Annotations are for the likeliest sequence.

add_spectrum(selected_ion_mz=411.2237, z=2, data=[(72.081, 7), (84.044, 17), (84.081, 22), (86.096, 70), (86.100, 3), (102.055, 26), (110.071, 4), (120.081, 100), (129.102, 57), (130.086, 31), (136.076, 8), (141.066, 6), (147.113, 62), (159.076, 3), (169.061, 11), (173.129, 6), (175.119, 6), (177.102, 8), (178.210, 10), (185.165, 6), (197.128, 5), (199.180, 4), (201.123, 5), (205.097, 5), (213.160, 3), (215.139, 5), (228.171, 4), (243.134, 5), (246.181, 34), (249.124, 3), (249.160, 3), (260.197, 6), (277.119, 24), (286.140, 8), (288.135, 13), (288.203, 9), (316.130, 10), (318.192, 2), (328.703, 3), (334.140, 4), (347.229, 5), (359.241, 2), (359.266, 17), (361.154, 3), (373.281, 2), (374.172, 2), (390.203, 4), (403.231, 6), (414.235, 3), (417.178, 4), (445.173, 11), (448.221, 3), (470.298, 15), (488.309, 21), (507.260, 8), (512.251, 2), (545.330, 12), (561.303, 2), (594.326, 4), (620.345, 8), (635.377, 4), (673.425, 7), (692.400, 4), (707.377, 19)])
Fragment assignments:
y1: 147.11
y2: 246.18
y3: 359.27
y4: 488.31
y5: 545.33
b2: 277.12
b3: 334.14
y1-18: 129.10
y1-17: 130.09
y2-18: 228.17
y4-18: 470.30
b3-18: 316.13
b4-18: 445.17
a2: 249.12
internal IV-28: 185.17
internal IV: 213.16
internal EI-28: 215.14
internal EI: 243.13
V immonium: 72.08
E-18 immonium: 84.04
K-17 immonium: 84.08
L/I immonium: 86.10
E immonium: 102.06
F immonium: 120.08
Best hit: (ac)-FSGEIVK (confident, 99%)
Error: -0.3 ppm; Matched intensity: 72%; Bond coverage: 5 of 6; Residues the ladder does not order: F1-S2

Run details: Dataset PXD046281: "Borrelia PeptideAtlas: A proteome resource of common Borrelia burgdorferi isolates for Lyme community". The specimen is from Borreliella burgdorferi.